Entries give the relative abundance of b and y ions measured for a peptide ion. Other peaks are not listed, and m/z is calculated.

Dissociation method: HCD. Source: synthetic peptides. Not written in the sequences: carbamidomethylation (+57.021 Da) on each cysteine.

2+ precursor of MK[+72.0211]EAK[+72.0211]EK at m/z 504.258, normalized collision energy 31
> 147.113 184 [y1],
> 276.155 138 [y2],
> 332.164 320 [b2],
> 366.683 25 [b5^2],
> 438.737 246 [y6^2],
> 461.206 80 [b3],
> 476.271 153 [y3],
> 532.244 41 [b4],
> 547.309 312 [y4],
> 676.351 999 [y5],
> 732.360 30 [b5],
> 861.402 20 [b6],
> 876.467 488 [y6]

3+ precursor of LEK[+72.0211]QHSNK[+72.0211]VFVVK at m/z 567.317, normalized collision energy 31
> 147.113 999 [y1],
> 173.128 876 [y3^2],
> 243.134 538 [b2],
> 246.181 954 [y2],
> 246.663 7 [y4^2],
> 296.197 12 [y5^2],
> 345.250 178 [y3],
> 354.687 15 [b5^2],
> 396.255 73 [y6^2],
> 398.203 70 [b6^2],
> 443.250 89 [b3],
> 492.318 409 [y4],
> 555.283 452 [b8^2],
> 565.322 249 [y9^2],
> 571.309 91 [b4],
> 591.386 294 [y5],
> 604.817 101 [b9^2],
> 678.351 63 [b10^2],
> 708.367 46 [b5],
> 729.409 901 [y11^2],
> 777.420 105 [b12^2],
> 791.503 55 [y6],
> 793.930 720 [y12^2],
> 795.400 68 [b6],
> 905.545 89 [y7],
> 909.442 52 [b7],
> 992.578 203 [y8],
> 1109.559 12 [b8],
> 1129.636 141 [y9],
> 1208.627 82 [b9],
> 1257.695 18 [y10],
> 1355.695 36 [b10]

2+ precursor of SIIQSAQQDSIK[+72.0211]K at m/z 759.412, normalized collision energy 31
> 147.113 366 [y1],
> 201.123 999 [b2],
> 314.207 164 [b3],
> 347.229 455 [y2],
> 460.313 121 [y3],
> 529.298 72 [b5],
> 538.783 17 [y9^2],
> 547.345 151 [y4],
> 600.335 30 [b6],
> 659.354 19 [y11^2],
> 662.372 118 [y5],
> 728.394 46 [b7],
> 790.430 115 [y6],
> 918.489 115 [y7],
> 971.479 43 [b9],
> 989.526 225 [y8],
> 1076.558 607 [y9],
> 1171.595 13 [b11],
> 1204.617 168 [y10],
> 1317.701 136 [y11]

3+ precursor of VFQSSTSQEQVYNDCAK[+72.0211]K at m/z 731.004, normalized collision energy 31
> 147.113 870 [y1],
> 247.144 983 [b2],
> 347.229 999 [y2],
> 375.203 505 [b3],
> 418.266 485 [y3],
> 462.235 148 [b4],
> 535.253 173 [y8^2],
> 549.267 59 [b5],
> 650.314 65 [b6],
> 693.324 122 [y5],
> 737.346 84 [b7],
> 807.367 45 [y6],
> 865.405 275 [b8],
> 970.430 83 [y7],
> 994.448 183 [b9],
> 1022.949 183 [b17^2],
> 1122.506 303 [b10],
> 1221.575 121 [b11]

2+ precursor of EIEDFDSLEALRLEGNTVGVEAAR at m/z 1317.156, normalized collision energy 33
> 175.119 142 [y1],
> 243.134 29 [b2],
> 246.156 29 [y2],
> 317.193 147 [y3],
> 446.236 24 [y4],
> 602.326 48 [y6],
> 701.394 35 [y7],
> 742.913 27 [y14^2],
> 778.431 166 [y15^2],
> 802.442 23 [y8],
> 842.952 25 [y16^2],
> 943.010 999 [y18^2],
> 973.506 184 [y10],
> 1074.058 552 [y20^2],
> 1102.549 78 [y11],
> 1131.572 97 [y21^2],
> 1215.633 90 [y12],
> 1252.635 78 [y23^2],
> 1531.764 27 [b13],
> 1660.807 70 [b14]

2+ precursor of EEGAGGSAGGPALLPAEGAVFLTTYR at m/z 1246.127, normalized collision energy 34
> 175.119 73 [y1],
> 259.092 19 [b2],
> 316.114 19 [b3],
> 338.182 20 [y2],
> 439.230 44 [y3],
> 501.194 13 [b6],
> 540.278 69 [y4],
> 653.362 45 [y5],
> 659.263 15 [b8],
> 800.430 98 [y6],
> 899.499 43 [y7],
> 941.396 21 [b12],
> 1027.557 134 [y9],
> 1054.480 19 [b13],
> 1156.600 49 [y10],
> 1167.564 18 [b14],
> 1227.637 31 [y11],
> 1324.690 999 [y12],
> 1437.774 258 [y13],
> 1550.858 69 [y14],
> 1621.895 21 [y15],
> 1718.948 96 [y16],
> 1775.969 60 [y17],
> 1832.990 96 [y18],
> 1904.028 27 [y19],
> 1991.060 17 [y20]

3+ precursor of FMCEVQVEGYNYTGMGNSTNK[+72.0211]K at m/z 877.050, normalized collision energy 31
> 147.113 557 [y1],
> 279.116 227 [b2],
> 347.229 307 [y2],
> 461.272 186 [y3],
> 504.743 81 [y9^2],
> 555.266 225 [y10^2],
> 562.320 165 [y4],
> 820.416 999 [y7],
> 951.456 228 [y8],
> 1008.478 905 [y9],
> 1031.481 15 [y18^2],
> 1080.449 48 [b9],
> 1109.526 862 [y10],
> 1272.589 126 [y11],
> 1386.632 36 [y12],
> 1735.759 13 [y15]

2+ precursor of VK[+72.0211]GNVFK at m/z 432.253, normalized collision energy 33
> 147.113 902 [y1],
> 294.181 782 [y2],
> 300.192 227 [b2],
> 357.213 58 [b3],
> 382.719 122 [y6^2],
> 393.250 79 [y3],
> 471.256 468 [b4],
> 507.293 64 [y4],
> 564.314 999 [y5],
> 570.325 148 [b5],
> 764.430 887 [y6]

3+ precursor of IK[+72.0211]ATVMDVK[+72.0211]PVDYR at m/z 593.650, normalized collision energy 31
> 175.119 136 [y1],
> 314.207 163 [b2],
> 325.169 175 [y5^2],
> 338.182 599 [y2],
> 385.245 104 [b3],
> 425.227 97 [y6^2],
> 453.209 116 [y3],
> 486.292 78 [b4],
> 552.278 55 [y4],
> 585.361 158 [b5],
> 647.329 25 [y10^2],
> 649.330 999 [y5],
> 697.853 25 [y11^2],
> 716.401 16 [b6],
> 802.916 4 [b13^2],
> 831.428 100 [b7],
> 849.446 185 [y6],
> 930.496 59 [b8],
> 948.515 12 [y7],
> 1063.542 20 [y8],
> 1130.613 16 [b9],
> 1194.582 2 [y9]